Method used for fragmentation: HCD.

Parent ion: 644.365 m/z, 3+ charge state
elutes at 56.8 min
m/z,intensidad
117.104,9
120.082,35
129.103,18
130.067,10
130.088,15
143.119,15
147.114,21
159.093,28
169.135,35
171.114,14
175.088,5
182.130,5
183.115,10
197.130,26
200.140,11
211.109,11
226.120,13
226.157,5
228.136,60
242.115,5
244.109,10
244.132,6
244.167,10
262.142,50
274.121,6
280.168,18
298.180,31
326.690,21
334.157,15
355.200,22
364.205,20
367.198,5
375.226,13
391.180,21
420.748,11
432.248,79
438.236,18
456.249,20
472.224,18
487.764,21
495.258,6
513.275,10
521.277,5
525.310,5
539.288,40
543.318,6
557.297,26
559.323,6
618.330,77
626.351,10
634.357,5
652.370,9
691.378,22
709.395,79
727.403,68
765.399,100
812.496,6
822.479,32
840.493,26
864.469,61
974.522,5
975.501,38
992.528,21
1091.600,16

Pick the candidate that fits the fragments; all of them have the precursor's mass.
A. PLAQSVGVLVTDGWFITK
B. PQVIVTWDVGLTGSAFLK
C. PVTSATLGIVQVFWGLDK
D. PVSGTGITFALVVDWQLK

Chosen: C (PVTSATLGIVQVFWGLDK). How many b and y ions does each candidate match? 1 for A, 2 for B, 15 for C and 2 for D.

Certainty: firm
Labelled peaks:
y6+ 765.399
y4+ 432.248
b8-H2O+ 709.395
y5+ 618.330
b8+ 727.403
y7+ 864.469
internal VQ 228.136
y2+ 262.142
b6-H2O+ 539.288
y8-NH3+ 975.501
imm. F 120.082
a2+ 169.135
b9-H2O+ 822.479
b3+ 298.180
imm. W 159.093
b6+ 557.297
b2+ 197.130
b9+ 840.493
internal FWG 391.180
y1+ 147.114
y8+ 992.528
y8-H2O++ 487.764
b5+ 456.249
b3-H2O+ 280.168
b5-H2O+ 438.236
y1-H2O+ 129.103
internal WGLD 472.224
y9+ 1091.600
internal FW 334.157
y1-NH3+ 130.088
internal LG-CO 143.119
internal LG 171.114
y3+ 375.226
internal VQ-CO 200.140
internal WG 244.109
b7-H2O+ 652.370
y2-H2O+ 244.132
a9+ 812.496
y8-H2O+ 974.522
b4-H2O+ 367.198